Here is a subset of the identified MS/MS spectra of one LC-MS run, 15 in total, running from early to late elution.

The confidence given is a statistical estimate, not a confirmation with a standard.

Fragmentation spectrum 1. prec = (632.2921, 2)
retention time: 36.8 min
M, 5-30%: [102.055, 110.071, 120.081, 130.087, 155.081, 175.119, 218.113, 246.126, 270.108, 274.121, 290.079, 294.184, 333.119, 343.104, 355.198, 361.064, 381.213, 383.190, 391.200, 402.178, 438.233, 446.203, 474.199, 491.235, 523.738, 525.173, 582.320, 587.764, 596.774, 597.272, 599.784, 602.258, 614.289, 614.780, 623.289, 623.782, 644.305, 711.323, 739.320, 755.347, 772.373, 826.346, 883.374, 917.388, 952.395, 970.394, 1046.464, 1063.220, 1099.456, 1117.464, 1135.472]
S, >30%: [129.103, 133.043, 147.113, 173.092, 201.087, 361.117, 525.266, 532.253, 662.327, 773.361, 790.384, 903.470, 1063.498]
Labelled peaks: {"imm E": 102.055, "imm H": 110.071, "imm F": 120.081, "y1-H2O": 129.103, "y1-NH3": 130.087, "imm C(cam)": 133.043, "y1": 147.113, "a2": 173.092, "b2": 201.087, "internal C[+57.0215]L-CO": 246.126, "internal C[+57.0215]L": 274.121, "internal EC[+57.0215]": 290.079, "y2": 294.184, "a3": 333.119, "b3-H2O": 343.104, "b3": 361.117, "y3": 381.213, "internal C[+57.0215]LQ": 402.178, "y4": 438.233, "a4": 446.203, "b4": 474.199, "y9-NH3²⁺": 523.738, "y5": 525.266, "y9²⁺": 532.253, "y10-H2O²⁺": 587.764, "y10²⁺": 596.774, "y10²⁺ isotope": 597.272, "b5": 602.258, "precursor-H2O²⁺": 623.289, "precursor-NH3²⁺": 623.782, "y6-H2O": 644.305, "y6": 662.327, "a6": 711.323, "b6": 739.320, "y7-H2O": 772.373, "y7-NH3": 773.361, "y7": 790.384, "b7": 826.346, "b8": 883.374, "y8": 903.470, "b9-H2O": 952.395, "b9": 970.394, "y9-NH3": 1046.464, "y9": 1063.498, "b10-H2O": 1099.456, "b10": 1117.464}
Match: AEC[+57.0215]LQHSGSFK (firm)

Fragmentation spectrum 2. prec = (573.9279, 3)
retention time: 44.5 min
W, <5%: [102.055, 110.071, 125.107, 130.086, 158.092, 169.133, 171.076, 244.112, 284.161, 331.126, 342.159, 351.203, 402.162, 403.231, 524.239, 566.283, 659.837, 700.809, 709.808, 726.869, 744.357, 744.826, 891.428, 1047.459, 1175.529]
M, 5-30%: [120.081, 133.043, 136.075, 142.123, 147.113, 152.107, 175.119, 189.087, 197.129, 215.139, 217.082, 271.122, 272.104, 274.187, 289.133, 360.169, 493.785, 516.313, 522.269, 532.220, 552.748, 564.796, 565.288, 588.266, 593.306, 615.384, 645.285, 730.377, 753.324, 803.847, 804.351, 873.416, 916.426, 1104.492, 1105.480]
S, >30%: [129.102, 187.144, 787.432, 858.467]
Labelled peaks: {"imm E": 102.055, "imm H": 110.071, "imm F": 120.081, "y1-H2O": 129.102, "y1-NH3": 130.086, "y1": 147.113, "a2": 187.144, "b2-H2O": 197.129, "b2": 215.139, "b3-H2O": 284.161, "internal SEN": 331.126, "y3": 351.203, "internal SENA": 402.162, "y5": 522.269, "y10²⁺": 524.239, "y11²⁺": 552.748, "y12²⁺": 588.266, "y6": 593.306, "y13²⁺": 645.285, "y14-H2O²⁺": 700.809, "y14²⁺": 709.808, "y15²⁺": 753.324, "y16²⁺": 803.847, "b8": 804.351, "y9": 916.426, "y10": 1047.459, "y11": 1104.492, "y12": 1175.529}
Match: LTSENAGMGEHAGNGFK (firm)
Further peaks fit a co-eluting peptide: C[+57.0215]KAGDVIEVR (2+), giving y1 175.119, y2 274.187, b2 289.133, b3 360.169, y3 403.231, y4 516.313, b5 532.220, y5 615.384, y7 787.432, y8 858.467, b8 873.416

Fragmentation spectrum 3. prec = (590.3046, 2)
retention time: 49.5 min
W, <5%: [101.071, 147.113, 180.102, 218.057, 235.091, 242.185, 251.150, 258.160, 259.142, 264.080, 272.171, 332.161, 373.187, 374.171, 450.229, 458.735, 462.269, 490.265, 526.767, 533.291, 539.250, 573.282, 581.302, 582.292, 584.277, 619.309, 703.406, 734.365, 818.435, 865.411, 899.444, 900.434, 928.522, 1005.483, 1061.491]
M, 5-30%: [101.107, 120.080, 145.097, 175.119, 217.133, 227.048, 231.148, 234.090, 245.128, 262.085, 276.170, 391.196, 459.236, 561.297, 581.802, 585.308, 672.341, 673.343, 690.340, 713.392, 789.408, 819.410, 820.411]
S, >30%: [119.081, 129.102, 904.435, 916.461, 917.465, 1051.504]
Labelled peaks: {"a1": 101.107, "imm F": 120.080, "y1": 175.119, "b2-H2O": 258.160, "b2-NH3": 259.142, "b2": 276.170, "b3-H2O": 373.187, "b3-NH3": 374.171, "b3": 391.196, "a4": 462.269, "b4": 490.265, "y5": 561.297, "precursor-H2O²⁺": 581.302, "b5": 619.309, "y6": 690.340, "y7": 789.408, "y8": 904.435, "b9": 1005.483, "y9": 1051.504}
Match: KFDVEGTVER (firm)
Further peaks fit a co-eluting peptide: TC[+57.0215]PFSGANAPR (2+), giving b2 262.085, y2 272.171, y6 585.308, y7 672.341, y8 819.410, y9 916.461

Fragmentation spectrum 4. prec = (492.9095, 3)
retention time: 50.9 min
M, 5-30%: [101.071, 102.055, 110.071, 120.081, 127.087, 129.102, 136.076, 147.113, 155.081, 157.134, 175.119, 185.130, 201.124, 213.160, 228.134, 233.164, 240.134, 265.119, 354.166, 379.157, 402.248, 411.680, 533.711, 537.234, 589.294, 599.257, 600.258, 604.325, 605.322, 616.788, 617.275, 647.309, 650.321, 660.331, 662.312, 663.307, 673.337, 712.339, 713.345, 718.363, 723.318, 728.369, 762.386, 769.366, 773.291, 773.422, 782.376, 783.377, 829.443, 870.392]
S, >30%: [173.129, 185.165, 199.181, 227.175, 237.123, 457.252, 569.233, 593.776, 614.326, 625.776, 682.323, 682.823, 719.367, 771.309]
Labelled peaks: {"imm E": 102.055, "y1": 175.119, "a2": 199.181, "b2": 227.175, "y5²⁺": 354.166, "y6²⁺": 411.680, "y8²⁺": 533.711, "y9-CH4SO²⁺": 537.234, "y9²⁺": 569.233, "y10-CH4SO²⁺": 593.776, "y10²⁺": 625.776, "y11-CH4SO²⁺": 650.321, "y11²⁺": 682.323, "y11²⁺ isotope": 682.823}
Match: ILLAEDDNDM[+15.9949]RR (firm)

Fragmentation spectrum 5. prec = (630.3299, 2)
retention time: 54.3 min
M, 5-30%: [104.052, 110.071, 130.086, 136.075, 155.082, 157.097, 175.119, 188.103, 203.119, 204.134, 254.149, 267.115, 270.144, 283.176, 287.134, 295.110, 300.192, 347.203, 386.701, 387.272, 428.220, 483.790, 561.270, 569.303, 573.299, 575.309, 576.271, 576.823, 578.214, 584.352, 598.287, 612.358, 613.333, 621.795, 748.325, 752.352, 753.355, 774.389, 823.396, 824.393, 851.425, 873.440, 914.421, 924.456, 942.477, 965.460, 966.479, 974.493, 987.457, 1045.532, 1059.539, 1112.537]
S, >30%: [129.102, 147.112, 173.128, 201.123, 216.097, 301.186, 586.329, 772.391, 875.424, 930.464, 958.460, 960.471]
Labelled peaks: {"a2": 173.128, "y1": 175.119, "b2": 201.123, "internal PVG": 254.149, "b3": 300.192, "y7²⁺": 386.701, "y8-H2O²⁺": 428.220, "y5": 576.271, "y7": 772.391, "y8": 873.440, "y9": 960.471, "y10": 1059.539}
Match: SIVSTPVGSEQR (firm)
Further peaks fit a co-eluting peptide: M[+15.9949]FNFEDANKK (2+), giving y1 147.112, b2 295.110, y5 575.309, y7 851.425, y8 965.460, y9 1112.537

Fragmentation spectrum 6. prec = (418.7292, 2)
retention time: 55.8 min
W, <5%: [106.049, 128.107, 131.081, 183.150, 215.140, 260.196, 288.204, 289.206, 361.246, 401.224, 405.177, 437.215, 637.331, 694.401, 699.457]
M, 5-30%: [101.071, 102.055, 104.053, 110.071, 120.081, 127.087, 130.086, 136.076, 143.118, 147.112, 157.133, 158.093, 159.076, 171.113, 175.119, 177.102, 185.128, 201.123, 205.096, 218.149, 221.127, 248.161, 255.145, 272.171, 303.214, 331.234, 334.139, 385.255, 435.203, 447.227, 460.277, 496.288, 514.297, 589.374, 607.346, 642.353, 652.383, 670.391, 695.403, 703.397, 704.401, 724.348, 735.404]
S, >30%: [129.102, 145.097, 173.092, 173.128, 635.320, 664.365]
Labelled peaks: {"imm E": 102.055, "imm F": 120.081, "y1-H2O": 129.102, "y1-NH3": 130.086, "a2": 145.097, "y1": 147.112, "b2": 173.092, "y2-NH3": 201.123, "y2": 218.149, "y3": 331.234, "internal GFE": 334.139, "internal AGFE": 405.177, "internal GFEL": 447.227, "y4": 460.277, "y5": 607.346, "y6": 664.365, "y7": 735.404}
Match: TAGFELAK (firm)

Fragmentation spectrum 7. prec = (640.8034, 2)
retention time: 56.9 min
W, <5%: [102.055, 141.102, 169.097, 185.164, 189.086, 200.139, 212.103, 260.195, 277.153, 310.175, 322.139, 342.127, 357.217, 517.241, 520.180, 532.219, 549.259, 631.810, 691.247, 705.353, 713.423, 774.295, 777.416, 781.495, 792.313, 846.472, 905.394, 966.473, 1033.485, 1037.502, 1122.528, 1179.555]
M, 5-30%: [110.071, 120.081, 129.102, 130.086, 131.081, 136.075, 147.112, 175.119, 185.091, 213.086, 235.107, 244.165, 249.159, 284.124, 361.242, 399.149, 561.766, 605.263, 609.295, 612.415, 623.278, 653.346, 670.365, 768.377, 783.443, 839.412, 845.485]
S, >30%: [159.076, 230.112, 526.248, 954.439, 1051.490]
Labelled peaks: {"imm E": 102.055, "y1-H2O": 129.102, "y1-NH3": 130.086, "a2": 131.081, "imm Y": 136.075, "internal AP-CO": 141.102, "y1": 147.112, "b2": 159.076, "internal AP": 169.097, "internal PD-CO": 185.091, "b3-H2O": 212.103, "internal PD": 213.086, "b3": 230.112, "y2": 260.195, "internal APD": 284.124, "y3": 361.242, "internal PDAD": 399.149, "y9-H2O²⁺": 517.241, "y9²⁺": 526.248, "y10²⁺": 561.766, "y5": 653.346, "y6": 768.377, "y7": 839.412, "y8": 954.439, "y9-H2O": 1033.485, "y9": 1051.490, "y10": 1122.528, "y11": 1179.555}
Match: TGAPDADYETLK (firm)

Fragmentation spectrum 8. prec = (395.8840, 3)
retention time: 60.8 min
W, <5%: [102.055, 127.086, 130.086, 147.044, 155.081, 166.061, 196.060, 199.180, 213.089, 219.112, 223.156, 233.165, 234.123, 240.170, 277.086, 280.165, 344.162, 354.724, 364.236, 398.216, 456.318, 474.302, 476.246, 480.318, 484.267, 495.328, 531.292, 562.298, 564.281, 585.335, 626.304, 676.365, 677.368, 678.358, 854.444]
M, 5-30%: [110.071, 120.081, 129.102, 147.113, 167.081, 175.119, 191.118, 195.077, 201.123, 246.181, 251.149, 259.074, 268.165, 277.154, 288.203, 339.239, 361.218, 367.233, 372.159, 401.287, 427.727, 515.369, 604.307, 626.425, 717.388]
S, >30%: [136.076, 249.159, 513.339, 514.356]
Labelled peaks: {"imm H": 110.071, "imm F": 120.081, "y1": 175.119, "a2": 191.118, "b2": 219.112, "y3": 361.218, "y7²⁺": 427.727, "y4": 476.246, "y8²⁺": 484.267, "y5": 604.307, "y6": 717.388, "y7": 854.444}
Match: AFIHIQDSVR (good)

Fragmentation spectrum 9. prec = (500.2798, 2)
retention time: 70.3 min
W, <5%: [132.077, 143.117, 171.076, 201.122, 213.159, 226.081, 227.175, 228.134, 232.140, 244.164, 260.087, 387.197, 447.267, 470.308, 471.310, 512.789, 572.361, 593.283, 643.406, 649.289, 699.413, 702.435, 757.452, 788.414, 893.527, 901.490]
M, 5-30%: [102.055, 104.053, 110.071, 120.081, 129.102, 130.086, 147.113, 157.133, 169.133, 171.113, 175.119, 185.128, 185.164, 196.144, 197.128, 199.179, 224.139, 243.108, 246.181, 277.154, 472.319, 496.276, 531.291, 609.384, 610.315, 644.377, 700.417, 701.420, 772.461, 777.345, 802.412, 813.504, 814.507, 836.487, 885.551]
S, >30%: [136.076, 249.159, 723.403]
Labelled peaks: {"y1-H2O": 129.102, "y1-NH3": 130.086, "imm Y": 136.076, "y1": 147.113, "internal LL-CO": 199.179, "internal LL": 227.175, "internal LN": 228.134, "y2": 246.181, "a2": 249.159, "b2": 277.154, "y4": 496.276, "y5": 610.315, "y6": 723.403, "y7": 836.487}
Match: YLLNSYVK (firm)

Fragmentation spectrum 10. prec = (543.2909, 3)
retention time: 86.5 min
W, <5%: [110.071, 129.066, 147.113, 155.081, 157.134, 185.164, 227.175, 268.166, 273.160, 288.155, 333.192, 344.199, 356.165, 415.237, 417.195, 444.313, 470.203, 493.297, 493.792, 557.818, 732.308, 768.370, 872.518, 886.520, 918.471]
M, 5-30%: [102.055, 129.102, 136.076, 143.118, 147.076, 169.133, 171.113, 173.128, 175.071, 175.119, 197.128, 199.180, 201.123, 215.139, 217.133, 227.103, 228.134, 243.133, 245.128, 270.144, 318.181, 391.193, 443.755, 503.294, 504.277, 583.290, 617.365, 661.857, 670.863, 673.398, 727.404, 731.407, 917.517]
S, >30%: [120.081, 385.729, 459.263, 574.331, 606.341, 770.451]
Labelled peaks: {"imm E": 102.055, "a2": 147.076, "b2": 175.071, "y1": 175.119, "b3-H2O": 270.144, "b3": 288.155, "b4": 417.195, "y8²⁺": 493.297, "y9²⁺": 557.818, "y10²⁺": 606.341, "y11-H2O²⁺": 661.857, "y11²⁺": 670.863, "y12²⁺": 727.404}
Match: SSLEPEIELADLRR (good)

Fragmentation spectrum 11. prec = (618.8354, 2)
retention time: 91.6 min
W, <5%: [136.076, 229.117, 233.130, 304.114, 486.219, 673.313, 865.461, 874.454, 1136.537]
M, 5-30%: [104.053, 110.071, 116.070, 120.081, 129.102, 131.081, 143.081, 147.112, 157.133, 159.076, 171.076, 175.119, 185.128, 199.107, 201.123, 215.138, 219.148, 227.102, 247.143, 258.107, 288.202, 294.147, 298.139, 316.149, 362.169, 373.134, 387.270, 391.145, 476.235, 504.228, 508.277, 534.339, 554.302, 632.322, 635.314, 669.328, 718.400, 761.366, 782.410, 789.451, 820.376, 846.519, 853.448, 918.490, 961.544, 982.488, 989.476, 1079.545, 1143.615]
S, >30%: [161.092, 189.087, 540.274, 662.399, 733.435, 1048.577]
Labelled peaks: {"imm F": 120.081, "internal IA-CO": 157.133, "a2": 161.092, "b2-H2O": 171.076, "y1": 175.119, "internal IA": 185.128, "b2": 189.087, "internal DI-CO": 201.123, "internal FV-CO": 219.148, "internal DI": 229.117, "internal FV": 247.143, "b3-H2O": 258.107, "y2": 288.202, "internal SDI-H2O": 298.139, "internal TSD": 304.114, "internal SDI": 316.149, "b4-H2O": 373.134, "y3": 387.270, "b4": 391.145, "a5": 476.235, "b5-H2O": 486.219, "b5": 504.228, "y4": 534.339, "y5": 662.399, "y6": 733.435, "y7": 846.519, "y8": 961.544, "y9": 1048.577}
Match: STSDIAQFVIR (firm)
Further peaks fit a co-eluting peptide: SAPEALDFIM[+15.9949]K (2+), giving y1 147.112, b2 159.076, y2 294.147, y4 554.302, y5 669.328, y6 782.410, y7 853.448, y8 982.488, y9 1079.545

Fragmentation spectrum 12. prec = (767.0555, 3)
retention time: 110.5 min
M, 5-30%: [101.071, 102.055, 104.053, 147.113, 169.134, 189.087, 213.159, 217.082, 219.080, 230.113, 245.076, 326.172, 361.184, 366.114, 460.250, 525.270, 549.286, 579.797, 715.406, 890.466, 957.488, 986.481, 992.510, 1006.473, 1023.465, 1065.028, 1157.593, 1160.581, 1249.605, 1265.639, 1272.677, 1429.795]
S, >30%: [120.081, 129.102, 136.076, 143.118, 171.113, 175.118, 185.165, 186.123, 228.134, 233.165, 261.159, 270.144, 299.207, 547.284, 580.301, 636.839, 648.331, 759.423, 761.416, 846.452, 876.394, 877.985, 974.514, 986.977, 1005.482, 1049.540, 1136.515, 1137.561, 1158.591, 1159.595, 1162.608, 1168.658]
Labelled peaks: {"imm Q": 101.071, "y1-H2O": 129.102, "imm Y": 136.076, "y1": 147.113, "b2": 189.087, "b3-H2O": 270.144, "y5": 549.286, "y7": 759.423, "y8": 846.452, "y9-NH3": 957.488, "y9": 974.514, "y10": 1137.561, "b12": 1162.608, "y11": 1265.639}
Match: TSVSSLGSTLTQYQSPLSSLDK (good)
Further peaks fit a co-eluting peptide: GLGVAEVSHQAIMDELTSVADR (3+), giving b2 171.113, y1 175.118, b3 228.134, y3 361.184, y4 460.250, y5 547.284, y6 648.331, y7 761.416, y9 1005.482, b11 1049.540, y11 1249.605

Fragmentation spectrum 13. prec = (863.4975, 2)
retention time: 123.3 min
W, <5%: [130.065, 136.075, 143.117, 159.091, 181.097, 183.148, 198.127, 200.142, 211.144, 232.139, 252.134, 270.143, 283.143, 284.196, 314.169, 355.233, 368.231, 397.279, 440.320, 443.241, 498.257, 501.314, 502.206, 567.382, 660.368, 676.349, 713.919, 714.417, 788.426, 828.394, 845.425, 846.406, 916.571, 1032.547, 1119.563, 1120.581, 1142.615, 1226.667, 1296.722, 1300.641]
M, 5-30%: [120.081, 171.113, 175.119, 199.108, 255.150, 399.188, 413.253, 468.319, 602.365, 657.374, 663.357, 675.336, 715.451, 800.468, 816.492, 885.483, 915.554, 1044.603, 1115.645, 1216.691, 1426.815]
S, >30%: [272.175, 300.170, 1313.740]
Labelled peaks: {"imm W": 159.091, "internal PT-CO": 171.113, "y1": 175.119, "internal PT-H2O": 181.097, "internal IP-CO": 183.148, "internal PT": 199.108, "internal IP": 211.144, "internal PTA-H2O": 252.134, "internal PTA": 270.143, "a2": 272.175, "b2": 300.170, "internal PTAE": 399.188, "b3": 413.253, "internal PTAEV": 498.257, "y4": 501.314, "y5": 602.365, "y12²⁺": 657.374, "y13²⁺": 713.919, "y13²⁺ isotope": 714.417, "y6": 715.451, "y7": 816.492, "y8": 915.554, "y9": 1044.603, "y10": 1115.645, "y11": 1216.691, "y12-NH3": 1296.722, "y12": 1313.740, "y13": 1426.815}
Match: WLIPTAEVTLTNLVR (firm)

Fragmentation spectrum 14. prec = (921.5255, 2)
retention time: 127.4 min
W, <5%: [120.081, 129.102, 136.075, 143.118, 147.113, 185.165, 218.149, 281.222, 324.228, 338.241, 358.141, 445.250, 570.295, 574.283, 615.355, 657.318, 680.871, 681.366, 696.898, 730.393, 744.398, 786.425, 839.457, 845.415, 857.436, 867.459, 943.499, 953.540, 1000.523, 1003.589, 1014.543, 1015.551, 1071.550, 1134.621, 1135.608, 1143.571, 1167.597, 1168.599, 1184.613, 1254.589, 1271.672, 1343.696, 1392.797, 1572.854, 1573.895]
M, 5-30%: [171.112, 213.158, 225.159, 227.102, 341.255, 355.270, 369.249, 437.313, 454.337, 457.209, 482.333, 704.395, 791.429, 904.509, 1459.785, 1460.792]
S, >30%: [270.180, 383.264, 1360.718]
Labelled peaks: {"imm F": 120.081, "a2": 143.118, "b2": 171.112, "internal LV-CO": 185.165, "internal LV": 213.158, "y2": 218.149, "internal PE": 227.102, "b3": 270.180, "a4": 355.270, "internal PEM": 358.141, "b4": 383.264, "a5": 454.337, "internal VPEM": 457.209, "b5": 482.333, "internal PEMVI": 570.295, "y6": 704.395, "y13²⁺": 730.393, "y7": 791.429, "b8": 839.457, "y8": 904.509, "y9": 1003.589, "y10": 1134.621, "y12-NH3": 1343.696, "y12": 1360.718, "y13": 1459.785, "y13 isotope": 1460.792, "y14": 1572.854}
Match: GLVLVPEMVISPLFEKA (firm)

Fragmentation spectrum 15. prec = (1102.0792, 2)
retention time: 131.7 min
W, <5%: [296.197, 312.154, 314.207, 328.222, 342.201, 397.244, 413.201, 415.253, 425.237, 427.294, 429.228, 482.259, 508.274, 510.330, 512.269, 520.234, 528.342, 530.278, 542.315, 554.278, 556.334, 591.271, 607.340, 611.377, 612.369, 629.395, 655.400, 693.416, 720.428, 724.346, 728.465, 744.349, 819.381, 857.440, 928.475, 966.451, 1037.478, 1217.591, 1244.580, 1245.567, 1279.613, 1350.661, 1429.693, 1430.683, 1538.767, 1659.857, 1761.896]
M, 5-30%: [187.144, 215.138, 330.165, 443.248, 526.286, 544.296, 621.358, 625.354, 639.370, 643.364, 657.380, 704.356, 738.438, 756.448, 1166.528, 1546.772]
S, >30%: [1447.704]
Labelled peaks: {"a2": 187.144, "b2": 215.138, "internal TLV-H2O": 296.197, "internal LDT-H2O": 312.154, "internal TLV": 314.207, "b3": 328.222, "internal LDT": 330.165, "internal LLD": 342.201, "a4": 415.253, "b4-H2O": 425.237, "b4": 443.248, "internal PAIEA": 482.259, "y5": 520.234, "b5-H2O": 526.286, "b5": 544.296, "y6": 591.271, "b6-H2O": 639.370, "b6": 657.380, "y7": 704.356, "b7-H2O": 738.438, "b7": 756.448, "y8": 819.381, "y9": 966.451, "y10": 1037.478, "y11": 1166.528, "y12": 1279.613, "y13": 1350.661, "y14-H2O": 1429.693, "y14-NH3": 1430.683, "y14": 1447.704, "y15": 1546.772, "y16": 1659.857}
Match: TLLDTLVPAIEAFDLANSDGK (firm)

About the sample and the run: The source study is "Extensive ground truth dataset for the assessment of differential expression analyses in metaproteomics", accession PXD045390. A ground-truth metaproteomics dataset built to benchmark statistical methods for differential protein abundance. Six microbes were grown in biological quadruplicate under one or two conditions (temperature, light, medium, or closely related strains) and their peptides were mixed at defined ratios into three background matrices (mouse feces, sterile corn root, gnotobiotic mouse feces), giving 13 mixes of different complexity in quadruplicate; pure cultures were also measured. FASP (pure cultures, matrix 1) or S-Trap (matrices 2, 3) lysis and tryptic digestion, C18 desalting; peptides mixed at defined ratios; 1 µg on 75 cm C18 nanoLC, 140 min gradient, Orbitrap Exploris 480 DDA top15. Proteolysis was carried out with trypsin. The mass spectrometer used was Orbitrap Exploris 480, with HCD as the fragmentation method.